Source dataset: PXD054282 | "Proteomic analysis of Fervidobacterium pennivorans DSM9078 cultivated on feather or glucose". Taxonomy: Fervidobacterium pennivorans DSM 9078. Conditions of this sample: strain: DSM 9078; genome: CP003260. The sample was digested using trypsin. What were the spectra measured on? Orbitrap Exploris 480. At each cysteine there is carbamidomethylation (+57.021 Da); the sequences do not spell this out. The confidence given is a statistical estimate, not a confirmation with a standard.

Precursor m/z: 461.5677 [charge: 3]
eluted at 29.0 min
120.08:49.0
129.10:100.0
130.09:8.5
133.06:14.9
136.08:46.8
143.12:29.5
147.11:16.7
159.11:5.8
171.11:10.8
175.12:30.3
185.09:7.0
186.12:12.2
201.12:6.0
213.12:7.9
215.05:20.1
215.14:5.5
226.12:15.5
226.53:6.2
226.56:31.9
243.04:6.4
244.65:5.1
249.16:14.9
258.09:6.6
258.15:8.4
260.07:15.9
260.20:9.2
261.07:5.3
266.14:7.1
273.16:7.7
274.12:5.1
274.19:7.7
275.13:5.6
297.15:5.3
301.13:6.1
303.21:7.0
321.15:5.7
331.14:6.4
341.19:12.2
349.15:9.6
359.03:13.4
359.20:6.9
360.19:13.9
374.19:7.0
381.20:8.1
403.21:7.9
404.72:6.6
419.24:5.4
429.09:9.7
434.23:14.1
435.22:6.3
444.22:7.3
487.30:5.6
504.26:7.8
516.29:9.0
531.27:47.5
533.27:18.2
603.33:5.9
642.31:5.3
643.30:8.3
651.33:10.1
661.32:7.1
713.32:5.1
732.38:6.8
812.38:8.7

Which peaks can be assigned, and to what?
F immonium 120.08, y1-H2O 129.10, y1-NH3 130.09, Y immonium 136.08, y1 147.11, y2-H2O 186.12, y3 341.19, b3 403.21, y4 504.26, b4 516.29, y9-H2O++ 531.27, b5 603.33, y5 651.33, b6 732.38

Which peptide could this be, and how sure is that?
M(ox)RVLSEFYHGK
Confidence in the match: 99%
Runners-up: nothing close

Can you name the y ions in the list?
y1, y3, y4 and y5.